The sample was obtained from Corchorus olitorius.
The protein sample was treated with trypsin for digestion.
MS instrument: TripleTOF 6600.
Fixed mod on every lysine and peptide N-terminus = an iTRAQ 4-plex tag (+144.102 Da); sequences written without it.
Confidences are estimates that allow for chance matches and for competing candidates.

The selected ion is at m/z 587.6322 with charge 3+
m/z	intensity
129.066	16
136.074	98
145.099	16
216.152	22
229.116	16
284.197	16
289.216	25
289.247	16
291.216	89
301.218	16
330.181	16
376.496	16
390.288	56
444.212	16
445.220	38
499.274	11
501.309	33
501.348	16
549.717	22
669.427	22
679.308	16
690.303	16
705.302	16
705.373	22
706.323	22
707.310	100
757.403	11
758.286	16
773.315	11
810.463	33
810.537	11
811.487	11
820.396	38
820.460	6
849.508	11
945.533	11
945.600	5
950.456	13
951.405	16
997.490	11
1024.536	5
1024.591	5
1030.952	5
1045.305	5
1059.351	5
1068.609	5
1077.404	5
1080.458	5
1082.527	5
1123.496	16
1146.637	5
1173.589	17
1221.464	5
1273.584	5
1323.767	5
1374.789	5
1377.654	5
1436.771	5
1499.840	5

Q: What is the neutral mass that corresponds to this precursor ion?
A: 1759.875 Da, i.e. (m/z − 1.00728) × 3.

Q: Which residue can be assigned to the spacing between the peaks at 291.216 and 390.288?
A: The step is 99.072; valine (V) has residue mass 99.068 and matches it.

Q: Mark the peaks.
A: 291.216 = y1+, 390.288 = y2+, 810.463 = y5+, 216.152 = b1+, 330.181 = b2+, 445.220 = b3+, 707.310 = b5+, 820.396 = b6+, 951.405 = b7+, 501.309 = y3-NH3+, 690.303 = b5-NH3+, 229.116 = internal DL, 136.074 = Imm-Y

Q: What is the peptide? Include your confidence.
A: ANDFDLMYEQVK (confident)

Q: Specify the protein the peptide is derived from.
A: Phosphoribulokinase (COLO4_16898, A0A1R3JF79), residues 135 to 146.

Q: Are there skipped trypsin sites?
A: No, none.